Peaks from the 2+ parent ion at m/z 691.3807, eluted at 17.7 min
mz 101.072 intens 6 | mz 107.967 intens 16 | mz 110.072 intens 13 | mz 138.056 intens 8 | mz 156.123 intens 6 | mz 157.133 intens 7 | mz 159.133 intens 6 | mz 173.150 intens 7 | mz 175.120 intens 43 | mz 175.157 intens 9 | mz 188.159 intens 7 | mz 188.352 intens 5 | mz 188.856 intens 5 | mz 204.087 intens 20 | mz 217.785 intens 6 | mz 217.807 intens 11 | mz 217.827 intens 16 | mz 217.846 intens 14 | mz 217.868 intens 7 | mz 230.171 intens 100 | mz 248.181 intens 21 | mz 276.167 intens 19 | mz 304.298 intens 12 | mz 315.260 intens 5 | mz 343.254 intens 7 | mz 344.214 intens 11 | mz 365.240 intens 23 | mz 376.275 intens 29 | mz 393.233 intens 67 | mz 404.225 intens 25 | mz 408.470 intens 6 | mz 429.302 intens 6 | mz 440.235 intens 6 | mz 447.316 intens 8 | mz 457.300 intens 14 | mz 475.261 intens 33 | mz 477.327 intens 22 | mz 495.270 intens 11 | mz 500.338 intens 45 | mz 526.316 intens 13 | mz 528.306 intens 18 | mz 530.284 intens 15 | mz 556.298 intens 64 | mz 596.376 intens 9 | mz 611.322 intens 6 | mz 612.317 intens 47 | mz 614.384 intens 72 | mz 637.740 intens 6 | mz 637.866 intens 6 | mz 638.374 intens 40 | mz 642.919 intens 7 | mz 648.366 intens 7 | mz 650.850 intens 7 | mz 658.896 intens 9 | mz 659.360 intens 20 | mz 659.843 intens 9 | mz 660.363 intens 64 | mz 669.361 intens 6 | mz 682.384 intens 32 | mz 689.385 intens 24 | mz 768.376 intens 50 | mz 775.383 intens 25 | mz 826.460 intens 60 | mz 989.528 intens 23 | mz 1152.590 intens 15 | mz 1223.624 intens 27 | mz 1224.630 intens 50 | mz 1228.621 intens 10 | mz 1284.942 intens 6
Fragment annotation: {"y1 +K(+229.16)": 376.275, "y2 +T": 477.327, "y3 +H": 614.384, "y5 +PD": 826.460, "y6 +Y": 989.528, "y6²⁺": 495.270, "b1 +(+229.16)-Y": 393.233, "b2 +Y": 556.298, "b4 +PD": 768.376, "y3-H2O": 596.376, "a1": 365.240, "a2": 528.306, "prec-H2O²⁺": 682.384, "immonium H": 110.072, "whole tag": 230.171}
Assignment: (+229.16)-YYPDHTK(+229.16) [highly likely]
Modifications: a TMT 6/10/11-plex tag on the N-terminus and a TMT 6/10/11-plex tag on K7
Chemical formula: C59[13C]8H98N12[15N]2O17
Protein match: Protein O-mannosyl-transferase TMTC3 (Tmtc3, A6IG92)
Position in protein: 736-742

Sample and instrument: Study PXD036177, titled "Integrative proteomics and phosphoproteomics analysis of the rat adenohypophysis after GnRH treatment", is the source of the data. Sample origin: Rattus norvegicus. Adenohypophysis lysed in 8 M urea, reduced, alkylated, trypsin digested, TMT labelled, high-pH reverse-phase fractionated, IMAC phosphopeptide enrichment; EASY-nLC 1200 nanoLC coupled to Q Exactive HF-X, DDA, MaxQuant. Conditions of this sample: material: adenohypophysis; multiplexed conditions: negative control and GnRH (gonadorelin) treated. Enzymatic digestion was performed using trypsin. The experiment used HCD for fragmentation.